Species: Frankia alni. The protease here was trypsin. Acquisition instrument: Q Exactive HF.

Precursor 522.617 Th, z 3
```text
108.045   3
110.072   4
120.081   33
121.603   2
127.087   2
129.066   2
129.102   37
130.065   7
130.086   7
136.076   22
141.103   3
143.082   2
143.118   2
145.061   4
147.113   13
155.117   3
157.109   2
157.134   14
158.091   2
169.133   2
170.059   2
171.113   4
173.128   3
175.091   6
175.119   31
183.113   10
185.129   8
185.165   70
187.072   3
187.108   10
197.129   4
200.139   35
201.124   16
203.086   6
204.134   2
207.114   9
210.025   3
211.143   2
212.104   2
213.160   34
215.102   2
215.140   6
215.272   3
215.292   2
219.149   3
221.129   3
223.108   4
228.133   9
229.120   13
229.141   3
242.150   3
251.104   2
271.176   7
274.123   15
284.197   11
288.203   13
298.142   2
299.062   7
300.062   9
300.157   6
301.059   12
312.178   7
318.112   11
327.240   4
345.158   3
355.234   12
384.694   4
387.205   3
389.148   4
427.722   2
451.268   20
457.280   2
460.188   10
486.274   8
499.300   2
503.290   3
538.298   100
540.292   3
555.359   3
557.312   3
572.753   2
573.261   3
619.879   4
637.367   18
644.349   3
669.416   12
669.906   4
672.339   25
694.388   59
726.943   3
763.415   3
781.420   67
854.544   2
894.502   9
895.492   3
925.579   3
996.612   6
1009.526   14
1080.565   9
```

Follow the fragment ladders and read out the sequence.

The 3+ precursor ion, m/z 522.617, has neutral mass 1564.829 Da.

For the y series, read from the C-terminus and start from water plus a proton (19.018):
y1 175.119: +156.101 = R
y2 288.203: +113.084 = L/I
y3 451.268: +163.065 = Y
y4 538.298: +87.030 = S
y5 637.367: +99.069 = V
y6 694.388: +57.021 = G
y7 781.420: +87.032 = S
y8 894.502: +113.082 = L/I
y9 1009.526: +115.024 = D
y10 1080.565: +71.039 = A
Whole peptide (MH+) minus the last y ion: 485.27 = a stretch that the mass alone does not identify

In the b series, reading runs from the N-terminus and begins at a proton (1.007):
b2 213.160: +212.153 = a gap, perhaps L/I + V
b3 284.197: +71.037 = A
b4 355.234: +71.037 = A
b5 486.274: +131.040 = M
b6 557.312: +71.038 = A
b7 672.339: +115.027 = D

Putting the steps together: <212.153>AAMADLSGVSYLR. This is not a full sequence. Read L as L or I.

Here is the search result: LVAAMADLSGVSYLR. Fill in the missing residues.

212.153 = LV (calculated 212.152)
Its calculated mass is 1564.828 Da, and the precursor gives 1564.829.

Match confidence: confident, 99%
Peak identities: imm Y 136.076 | AA internal 143.082 | VA-CO internal 143.118 | SG internal 145.061 | y1-H2O 157.109 | y1-NH3 158.091 | VA internal 171.113 | LS-CO internal 173.128 | AM-CO internal 175.091 | y1 175.119 | LS-H2O internal 183.113 | a2 185.165 | AD internal 187.072 | VS internal 187.108 | LS internal 201.124 | AM internal 203.086 | b2 213.160 | SY-CO internal 223.108 | DL internal 229.120 | VAA internal 242.150 | SY internal 251.104 | y2-NH3 271.176 | AAM internal 274.123 | b3 284.197 | y2 288.203 | ADL internal 300.157 | MAD internal 318.112 | a4 327.240 | AAMA internal 345.158 | b4 355.234 | AMAD internal 389.148 | y3 451.268 | b5 486.274 | y4 538.298 | b6 557.312 | y5 637.367 | b7 672.339 | y6 694.388 | y7-H2O 763.415 | y7 781.420 | y8 894.502 | y9 1009.526 | y10 1080.565